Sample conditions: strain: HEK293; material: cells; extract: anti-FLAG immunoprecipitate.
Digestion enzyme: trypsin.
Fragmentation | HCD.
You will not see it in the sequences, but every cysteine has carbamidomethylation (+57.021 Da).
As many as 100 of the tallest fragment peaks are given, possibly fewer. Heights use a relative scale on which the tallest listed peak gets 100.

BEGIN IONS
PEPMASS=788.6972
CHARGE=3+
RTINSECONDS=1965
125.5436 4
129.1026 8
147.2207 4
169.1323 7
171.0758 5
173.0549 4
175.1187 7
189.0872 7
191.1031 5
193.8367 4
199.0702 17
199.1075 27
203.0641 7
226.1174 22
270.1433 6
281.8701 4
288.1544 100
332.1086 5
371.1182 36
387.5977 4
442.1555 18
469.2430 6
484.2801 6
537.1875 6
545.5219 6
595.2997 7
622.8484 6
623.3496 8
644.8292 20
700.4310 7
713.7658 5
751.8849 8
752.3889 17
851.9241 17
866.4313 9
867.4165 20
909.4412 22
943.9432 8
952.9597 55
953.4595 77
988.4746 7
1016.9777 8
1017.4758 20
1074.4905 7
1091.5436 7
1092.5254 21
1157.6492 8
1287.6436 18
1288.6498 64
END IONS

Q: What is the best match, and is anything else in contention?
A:
1. ESDGASDEAEESGSQGKLVEALR: 99%

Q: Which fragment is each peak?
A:
- y1, 175.12
- a2, 189.09
- b2-H2O, 199.07
- b3, 332.11
- b4-H2O, 371.12
- b5-H2O, 442.16
- y12^2+, 622.85
- y12^2+ M+1, 623.35
- y6, 700.43
- y14^2+, 751.88
- y16^2+, 851.92
- y17^2+, 909.44
- y18-H2O^2+, 943.94
- y18^2+, 952.96
- y18^2+ M+1, 953.46
- y19^2+, 988.47
- y20^2+, 1016.98
- y21^2+, 1074.49
- y11, 1157.65

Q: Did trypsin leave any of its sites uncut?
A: The missed-cleavage count is 1, with no cut after K17.